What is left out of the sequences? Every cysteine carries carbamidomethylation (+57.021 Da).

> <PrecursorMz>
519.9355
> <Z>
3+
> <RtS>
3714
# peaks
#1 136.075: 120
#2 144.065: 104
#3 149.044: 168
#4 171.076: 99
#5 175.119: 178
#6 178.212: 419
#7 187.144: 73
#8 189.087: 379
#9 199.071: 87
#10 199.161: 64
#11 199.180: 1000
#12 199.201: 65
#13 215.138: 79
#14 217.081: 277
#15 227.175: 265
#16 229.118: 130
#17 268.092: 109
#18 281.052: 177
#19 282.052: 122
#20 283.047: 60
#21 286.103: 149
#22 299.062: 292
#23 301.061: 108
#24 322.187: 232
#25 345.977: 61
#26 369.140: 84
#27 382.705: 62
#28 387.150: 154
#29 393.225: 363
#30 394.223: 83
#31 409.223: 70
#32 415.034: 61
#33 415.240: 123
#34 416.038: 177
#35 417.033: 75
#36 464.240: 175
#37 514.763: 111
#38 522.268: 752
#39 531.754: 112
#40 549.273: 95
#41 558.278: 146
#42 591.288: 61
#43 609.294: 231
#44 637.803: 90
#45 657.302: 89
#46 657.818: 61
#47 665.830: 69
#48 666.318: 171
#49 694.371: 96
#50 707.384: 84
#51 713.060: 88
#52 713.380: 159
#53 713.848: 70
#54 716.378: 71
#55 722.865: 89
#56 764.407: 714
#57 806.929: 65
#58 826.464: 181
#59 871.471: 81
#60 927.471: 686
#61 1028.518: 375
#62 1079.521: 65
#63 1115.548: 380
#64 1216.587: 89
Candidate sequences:
- LLDTSTYK[GG]EAFR [99%]
Elemental formula: C69H108N18O23; Monoisotopic mass: 1556.7835 Da; Mass error: +0.8 ppm; Intensity explained: 62%; Bond coverage: 11 of 11; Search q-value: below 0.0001; Protein match: Phosphomevalonate kinase (PMVK, Q15126); Protein's organism: Homo sapiens; Neutral mass: 1556.785 Da
Peaks accounted for: 136.075: immonium Y, 171.076: int(TS-H2O), 175.119: y1+, 189.087: int(TS), 199.071: int(DT-H2O), 199.180: a2+, 217.081: int(DT), 227.175: b2+, 229.118: int(LD), 322.187: y2+, 382.705: y5++, 393.225: y3+, 464.240: y6++, 514.763: y7++, 522.268: y4+, 549.273: y8-H2O++, 558.278: y8++, 657.302: y10-H2O++, 666.318: y10++, 713.848: y11-H2O++, 722.865: y11++, 764.407: y5+, 927.471: y6+, 1028.518: y7+, 1115.548: y8+, 1216.587: y9+

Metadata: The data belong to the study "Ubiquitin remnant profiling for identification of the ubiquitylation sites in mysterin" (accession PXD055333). Organism(s): Homo sapiens. Experimental condition: strain: HEK293T; material: cells; genotype: mysterin RING finger and RZ finger mutant (H4014N/H4509A) overexpression; extract: K-ε-GG ubiquitin remnant peptide enrichment. Digestion protease: trypsin. Spectra were recorded on Orbitrap Fusion Lumos using HCD fragmentation.